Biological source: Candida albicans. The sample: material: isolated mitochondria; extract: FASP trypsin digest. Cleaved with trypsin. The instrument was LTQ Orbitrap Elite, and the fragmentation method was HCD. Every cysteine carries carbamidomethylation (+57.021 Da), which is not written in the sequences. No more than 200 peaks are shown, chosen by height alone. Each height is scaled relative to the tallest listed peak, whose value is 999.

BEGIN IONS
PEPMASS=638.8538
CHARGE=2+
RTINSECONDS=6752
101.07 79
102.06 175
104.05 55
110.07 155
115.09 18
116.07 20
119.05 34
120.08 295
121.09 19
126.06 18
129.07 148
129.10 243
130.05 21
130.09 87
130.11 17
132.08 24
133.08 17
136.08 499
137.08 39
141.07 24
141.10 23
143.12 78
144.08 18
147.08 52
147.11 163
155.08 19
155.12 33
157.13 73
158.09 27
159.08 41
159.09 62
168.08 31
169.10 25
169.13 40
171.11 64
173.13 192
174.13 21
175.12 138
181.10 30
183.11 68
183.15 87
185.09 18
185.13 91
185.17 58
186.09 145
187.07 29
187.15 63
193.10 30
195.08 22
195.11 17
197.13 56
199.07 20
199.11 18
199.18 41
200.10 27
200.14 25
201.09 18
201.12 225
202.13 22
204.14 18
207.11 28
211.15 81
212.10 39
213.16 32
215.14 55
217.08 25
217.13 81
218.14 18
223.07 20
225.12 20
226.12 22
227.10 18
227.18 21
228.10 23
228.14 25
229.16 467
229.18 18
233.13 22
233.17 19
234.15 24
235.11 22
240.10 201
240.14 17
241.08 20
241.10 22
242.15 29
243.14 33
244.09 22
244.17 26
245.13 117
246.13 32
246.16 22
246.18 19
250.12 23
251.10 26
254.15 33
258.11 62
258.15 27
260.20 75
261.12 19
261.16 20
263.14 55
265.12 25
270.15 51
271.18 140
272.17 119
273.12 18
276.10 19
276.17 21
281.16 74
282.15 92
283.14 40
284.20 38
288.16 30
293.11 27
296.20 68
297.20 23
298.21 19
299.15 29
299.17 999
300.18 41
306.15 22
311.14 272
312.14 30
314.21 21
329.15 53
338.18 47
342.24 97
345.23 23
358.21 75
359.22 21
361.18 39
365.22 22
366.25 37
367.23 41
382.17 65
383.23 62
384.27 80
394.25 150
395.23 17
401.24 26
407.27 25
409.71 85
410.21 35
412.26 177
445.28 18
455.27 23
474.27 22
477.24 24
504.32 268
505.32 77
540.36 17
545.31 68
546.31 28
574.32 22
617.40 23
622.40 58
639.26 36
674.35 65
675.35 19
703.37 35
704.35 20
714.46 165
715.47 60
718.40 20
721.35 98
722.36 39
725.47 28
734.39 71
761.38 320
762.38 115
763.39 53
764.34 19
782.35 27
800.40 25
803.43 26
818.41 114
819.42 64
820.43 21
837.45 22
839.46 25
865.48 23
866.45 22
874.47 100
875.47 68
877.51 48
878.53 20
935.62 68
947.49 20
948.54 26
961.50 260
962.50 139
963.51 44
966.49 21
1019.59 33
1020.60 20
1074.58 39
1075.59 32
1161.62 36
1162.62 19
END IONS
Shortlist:
#1 EQAAYPLPFLK [99%]
Mods: none
Molecular formula: C62H93N13O16
Calculated monoisotopic mass: 1275.6863 Da
Intensity explained: 25%
From protein: Glycine cleavage system P protein (GCV2, A0A1D8PE97)
Protein positions: 955-965
Assignments: 147.11 [y1+], 260.20 [y2+], 407.27 [y3+], 504.32 [y4+], 617.40 [y5+], 714.46 [y6+], 258.11 [b2+], 329.15 [b3+], 129.10 [y1-H2O+], 130.09 [y1-NH3+], 240.10 [b2-H2O+], 241.08 [b2-NH3+], 311.14 [b3-H2O+], 382.17 [b4-H2O+], 102.06 [a1+], 306.15 [internal-AAY], 358.21 [internal-LPF], 455.27 [internal-PLPF], 101.07 [Q immonium], 120.08 [F immonium], 136.08 [Y immonium], 121.09 [F immonium isotope], 130.11 [y1-H2O+ isotope], 137.08 [Y immonium isotope], 241.10 [b2-H2O+ isotope], 312.14 [b3-H2O+ isotope], 359.22 [internal-LPF isotope], 505.32 [y4+ isotope], 715.47 [y6+ isotope]